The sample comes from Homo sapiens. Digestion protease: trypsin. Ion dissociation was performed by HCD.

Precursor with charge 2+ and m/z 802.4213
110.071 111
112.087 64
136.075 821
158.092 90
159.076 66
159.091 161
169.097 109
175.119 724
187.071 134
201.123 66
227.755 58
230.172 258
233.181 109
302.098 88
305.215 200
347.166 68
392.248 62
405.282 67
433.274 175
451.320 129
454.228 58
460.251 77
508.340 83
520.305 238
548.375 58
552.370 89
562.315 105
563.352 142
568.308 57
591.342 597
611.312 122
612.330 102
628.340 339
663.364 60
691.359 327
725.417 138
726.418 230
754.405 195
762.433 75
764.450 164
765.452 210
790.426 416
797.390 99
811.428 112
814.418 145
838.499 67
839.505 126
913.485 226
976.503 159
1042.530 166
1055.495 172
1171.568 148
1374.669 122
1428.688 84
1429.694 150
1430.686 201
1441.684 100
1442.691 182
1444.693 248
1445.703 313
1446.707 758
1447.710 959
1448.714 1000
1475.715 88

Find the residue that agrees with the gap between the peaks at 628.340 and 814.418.
Spacing 186.078 -> tryptophan (W), residue mass 186.079.

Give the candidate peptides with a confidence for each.
1. [TMTpro]-QEEVWPALGDR: confident, 99%

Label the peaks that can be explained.
175.12 = y(1), 347.17 = y(3), 460.25 = y(4), 628.34 = y(6), 814.42 = y(7), 913.49 = y(8), 1042.53 = y(9), 1171.57 = y(10), 433.27 = b(1), 562.32 = b(2), 691.36 = b(3), 790.43 = b(4), 976.50 = b(5), 158.09 = y(1)-NH3, 611.31 = y(6)-NH3, 797.39 = y(7)-NH3, 405.28 = a(1), 663.36 = a(3), 762.43 = a(4), 454.23 = int PALGD, 112.09 = imm(R-NH3), 159.09 = imm(W), 305.22 = whole tag

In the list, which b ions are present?
b1, b2, b3, b4 and b5.

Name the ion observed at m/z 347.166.
Identity of m/z 347.166: y(3) - the last 3 residues (GDR), charge 1+.